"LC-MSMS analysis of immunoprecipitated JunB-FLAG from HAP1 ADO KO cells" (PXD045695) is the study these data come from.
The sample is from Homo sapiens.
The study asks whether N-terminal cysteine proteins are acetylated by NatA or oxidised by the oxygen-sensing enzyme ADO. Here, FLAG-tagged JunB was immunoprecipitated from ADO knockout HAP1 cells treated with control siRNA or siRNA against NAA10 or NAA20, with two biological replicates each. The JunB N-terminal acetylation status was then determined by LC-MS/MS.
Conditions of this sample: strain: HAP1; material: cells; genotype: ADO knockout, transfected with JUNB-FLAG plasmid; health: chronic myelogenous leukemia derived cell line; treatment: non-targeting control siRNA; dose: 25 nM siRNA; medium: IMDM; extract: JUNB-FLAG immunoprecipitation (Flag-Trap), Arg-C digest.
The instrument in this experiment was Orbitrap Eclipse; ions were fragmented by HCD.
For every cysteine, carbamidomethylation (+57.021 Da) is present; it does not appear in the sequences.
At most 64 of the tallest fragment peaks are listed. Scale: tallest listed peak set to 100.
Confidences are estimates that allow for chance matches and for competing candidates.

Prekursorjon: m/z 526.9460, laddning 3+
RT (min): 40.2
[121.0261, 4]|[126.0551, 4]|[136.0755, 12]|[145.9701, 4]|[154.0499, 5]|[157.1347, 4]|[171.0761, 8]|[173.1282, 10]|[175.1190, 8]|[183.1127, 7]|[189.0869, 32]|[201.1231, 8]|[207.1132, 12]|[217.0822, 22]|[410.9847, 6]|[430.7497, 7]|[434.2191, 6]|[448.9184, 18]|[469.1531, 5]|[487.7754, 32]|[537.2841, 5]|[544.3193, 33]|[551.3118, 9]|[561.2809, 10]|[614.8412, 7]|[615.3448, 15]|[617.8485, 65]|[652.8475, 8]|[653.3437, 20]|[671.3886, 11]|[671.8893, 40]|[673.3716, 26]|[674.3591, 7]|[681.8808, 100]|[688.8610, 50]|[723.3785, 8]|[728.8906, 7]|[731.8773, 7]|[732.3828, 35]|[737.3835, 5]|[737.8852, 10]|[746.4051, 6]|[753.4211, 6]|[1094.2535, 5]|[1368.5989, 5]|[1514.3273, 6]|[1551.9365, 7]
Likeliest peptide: SEQFINLREVSTR
Confidence: 99%
PTMs: none
Monoisotopic mass: 1577.8162 Da
Precursor mass error: +0.0 ppm
Matched intensity: 48%
Backbone bonds with an ion: 7 of 12
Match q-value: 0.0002
Protein: Calpain-1 catalytic subunit (CAPN1, P07384)
Precursor neutral mass: 1577.816 Da
Residues the ladder does not order: L7-T12
Peak assignments: 175.1190 [y1], 430.7497 [y7++], 487.7754 [y8++], 544.3193 [y9++], 617.8485 [y10++], 681.8808 [y11++], 746.4051 [y12++], 217.0822 [b2], 673.3716 [y11-NH3++], 737.3835 [y12-H2O++], 737.8852 [y12-NH3++], 189.0869 [a2]